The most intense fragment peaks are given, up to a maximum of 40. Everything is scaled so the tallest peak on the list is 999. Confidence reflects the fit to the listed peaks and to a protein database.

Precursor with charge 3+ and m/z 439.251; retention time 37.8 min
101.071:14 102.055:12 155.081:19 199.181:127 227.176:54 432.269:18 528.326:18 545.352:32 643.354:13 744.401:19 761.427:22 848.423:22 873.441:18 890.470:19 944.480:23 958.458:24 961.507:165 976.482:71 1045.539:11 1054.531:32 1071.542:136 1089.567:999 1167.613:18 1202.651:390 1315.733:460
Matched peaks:
mz,ion
101.07,imm. Q
102.06,imm. E
199.18,a2
227.18,b2
528.33,y4-NH3
545.35,y4
643.35,y5-NH3
744.40,y6-NH3
761.43,y6
873.44,y7-NH3
890.47,y7
944.48,y8-NH3
961.51,y8
1089.57,y9
1167.61,b10-NH3
1202.65,y10
1315.73,parent
Sequence: LLQAETDRRTL
Certainty: 99%
Formula: C55H98N18O19; Intensity explained: 88%; Organism: Homo sapiens; Observed mass: 1314.731 Da

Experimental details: Organism of origin: Homo sapiens. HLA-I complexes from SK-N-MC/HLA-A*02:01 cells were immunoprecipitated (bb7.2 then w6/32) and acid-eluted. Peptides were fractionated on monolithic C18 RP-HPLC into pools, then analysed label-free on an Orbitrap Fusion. Experimental condition: run type: fraction series; strain: SK-N-MC expressing HLA-A*02:01; material: cells; health: Ewing sarcoma; treatment: untreated; extract: HLA class I peptides (bb7.2 immunoprecipitation); fraction: 6. Undigested sample; no protease applied. Instrument = Orbitrap Fusion.